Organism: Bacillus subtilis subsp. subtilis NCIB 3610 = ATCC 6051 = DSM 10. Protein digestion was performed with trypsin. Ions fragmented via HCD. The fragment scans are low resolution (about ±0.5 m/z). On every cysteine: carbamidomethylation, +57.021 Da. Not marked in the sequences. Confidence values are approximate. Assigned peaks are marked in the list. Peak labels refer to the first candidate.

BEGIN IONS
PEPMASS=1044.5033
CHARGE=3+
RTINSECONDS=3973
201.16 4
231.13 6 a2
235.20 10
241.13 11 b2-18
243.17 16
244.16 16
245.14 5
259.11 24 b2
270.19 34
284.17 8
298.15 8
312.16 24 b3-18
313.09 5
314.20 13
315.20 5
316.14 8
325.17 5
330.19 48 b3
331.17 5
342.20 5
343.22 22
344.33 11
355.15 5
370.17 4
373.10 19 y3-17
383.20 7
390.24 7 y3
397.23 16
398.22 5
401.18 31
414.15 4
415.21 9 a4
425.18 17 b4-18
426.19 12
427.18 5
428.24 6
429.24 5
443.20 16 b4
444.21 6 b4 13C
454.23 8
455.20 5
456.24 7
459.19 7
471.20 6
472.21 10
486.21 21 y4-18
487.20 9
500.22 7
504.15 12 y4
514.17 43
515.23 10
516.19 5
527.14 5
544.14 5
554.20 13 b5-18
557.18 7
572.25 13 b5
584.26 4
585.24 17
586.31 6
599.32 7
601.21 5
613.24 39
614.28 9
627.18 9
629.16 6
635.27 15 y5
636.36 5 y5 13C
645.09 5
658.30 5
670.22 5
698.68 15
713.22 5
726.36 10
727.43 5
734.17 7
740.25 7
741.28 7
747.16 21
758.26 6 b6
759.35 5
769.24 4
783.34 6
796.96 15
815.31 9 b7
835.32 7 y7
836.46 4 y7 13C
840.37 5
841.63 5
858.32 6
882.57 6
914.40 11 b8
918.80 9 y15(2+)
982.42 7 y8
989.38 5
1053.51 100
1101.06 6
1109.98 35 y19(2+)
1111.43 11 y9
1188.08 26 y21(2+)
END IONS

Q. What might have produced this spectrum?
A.
  EEALEWGVLPGDMIVPHFEFTVMNNEK, 0.99

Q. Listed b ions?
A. b2, b3, b4, b5, b6, b7 and b8.